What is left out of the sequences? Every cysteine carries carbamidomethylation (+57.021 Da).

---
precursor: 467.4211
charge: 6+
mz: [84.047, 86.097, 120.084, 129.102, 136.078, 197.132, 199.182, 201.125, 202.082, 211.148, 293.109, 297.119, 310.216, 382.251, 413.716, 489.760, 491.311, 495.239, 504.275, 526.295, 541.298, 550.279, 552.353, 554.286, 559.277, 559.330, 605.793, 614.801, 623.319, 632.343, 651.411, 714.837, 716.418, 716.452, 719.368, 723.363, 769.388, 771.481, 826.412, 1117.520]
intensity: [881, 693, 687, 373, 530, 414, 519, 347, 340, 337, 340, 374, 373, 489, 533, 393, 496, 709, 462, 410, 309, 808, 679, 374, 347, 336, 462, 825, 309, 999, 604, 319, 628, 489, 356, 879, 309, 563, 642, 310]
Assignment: GLKPGVVYEGQLISIQQYGHQEVTR, 0.90
Modifications: none
Calculated mass: 2798.4715 Da
Precursor mass error: +4.1 ppm
Matched intensity: 44%
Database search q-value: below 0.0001
Precursor neutral mass: 2798.483 Da
Order not shown by the fragments: G1-V6, Y8-I13, S14-Q16, E22-R25
Interpreted peaks: y(4) 504.275; y(5) 632.343; y(6) 769.388; y(7) 826.412; y(7)(2+) 413.716; y(8)(2+) 495.239; y(9) 1117.520; y(9)(2+) 559.277; y(12)(2+) 723.363; b(6) 552.353; b(7) 651.411; y(10)-17(2+) 614.801; y(12)-17(2+) 714.837; Imm-L/I 86.097; Imm-Y 136.078

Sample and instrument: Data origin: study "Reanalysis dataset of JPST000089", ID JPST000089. This one is from Homo sapiens. Recorded for this sample: strain: TIG-120; material: dermal fibroblast cells. The peptides come from proteins digested with trypsin. The instrument in this experiment was TripleTOF 5600.